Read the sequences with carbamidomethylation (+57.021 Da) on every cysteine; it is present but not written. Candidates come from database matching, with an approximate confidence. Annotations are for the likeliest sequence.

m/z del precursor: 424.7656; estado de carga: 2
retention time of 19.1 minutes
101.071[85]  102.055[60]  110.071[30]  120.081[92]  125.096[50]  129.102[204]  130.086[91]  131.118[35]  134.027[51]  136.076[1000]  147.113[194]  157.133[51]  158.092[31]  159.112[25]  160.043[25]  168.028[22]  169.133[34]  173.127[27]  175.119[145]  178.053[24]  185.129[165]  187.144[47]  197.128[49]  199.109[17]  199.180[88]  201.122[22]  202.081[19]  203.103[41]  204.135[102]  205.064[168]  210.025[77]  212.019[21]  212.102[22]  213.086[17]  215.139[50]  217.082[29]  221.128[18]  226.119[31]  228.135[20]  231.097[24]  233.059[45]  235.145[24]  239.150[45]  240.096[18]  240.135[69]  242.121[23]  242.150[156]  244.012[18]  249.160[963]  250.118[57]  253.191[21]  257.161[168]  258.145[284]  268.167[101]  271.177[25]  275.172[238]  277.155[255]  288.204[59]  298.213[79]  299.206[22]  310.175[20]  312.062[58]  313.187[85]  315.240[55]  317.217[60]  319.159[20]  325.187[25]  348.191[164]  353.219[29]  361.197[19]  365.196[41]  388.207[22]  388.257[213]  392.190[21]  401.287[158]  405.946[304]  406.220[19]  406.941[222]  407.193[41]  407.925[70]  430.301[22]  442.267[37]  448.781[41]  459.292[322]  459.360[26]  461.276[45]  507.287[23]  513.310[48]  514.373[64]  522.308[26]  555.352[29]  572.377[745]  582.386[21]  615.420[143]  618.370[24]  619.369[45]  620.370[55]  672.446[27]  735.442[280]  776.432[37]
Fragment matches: 147.113 -> y1 | 275.172 -> y2 | 388.257 -> y3 | 459.292 -> y4 | 572.377 -> y5 | 735.442 -> y6 | 277.155 -> b2 | 461.276 -> b4 | 129.102 -> y1-H2O | 130.086 -> y1-NH3 | 257.161 -> y2-H2O | 258.145 -> y2-NH3 | 442.267 -> y4-NH3 | 555.352 -> y5-NH3 | 249.160 -> a2 | 157.133 -> int(IA-CO) | 185.129 -> int(IA) | 242.150 -> int(LQ) | 298.213 -> int(IAL) | 313.187 -> int(ALQ) | 348.191 -> int(YIA) | 101.071 -> imm Q | 136.076 -> imm Y
Best candidate: LYIALQK
Estimated confidence: tentative, 50%
Other possibilities: IYLALQK - tentative, 50%
Mass alone cannot separate the I and L versions.
Neutral mass: 847.517 Da

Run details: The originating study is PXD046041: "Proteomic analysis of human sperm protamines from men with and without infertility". Source species: Homo sapiens. Sample conditions: material: sperm; extract: acid-extracted protamines, gel bands of protamine 1 and 2. The digesting enzyme was trypsin. Mass spectrometer: Orbitrap Fusion Lumos.